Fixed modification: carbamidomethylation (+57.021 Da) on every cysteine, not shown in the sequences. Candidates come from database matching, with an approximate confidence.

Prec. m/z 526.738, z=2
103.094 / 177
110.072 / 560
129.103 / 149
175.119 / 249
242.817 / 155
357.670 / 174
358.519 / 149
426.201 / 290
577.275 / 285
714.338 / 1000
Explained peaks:
m/z 175.119: y1+
m/z 577.275: y4+
m/z 714.338: y5+
m/z 357.670: y5++
m/z 426.201: y6++
m/z 110.072: imm. H
Best match: NSHHECIR
Estimated confidence: 0.99
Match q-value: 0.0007

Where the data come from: The origin of the sample is Homo sapiens. Sample details: run type: fraction series; material: kidney cortex biopsy, pooled; fraction: gel slice 07. Proteins were cut into peptides with trypsin. Data were collected on Q Exactive HF.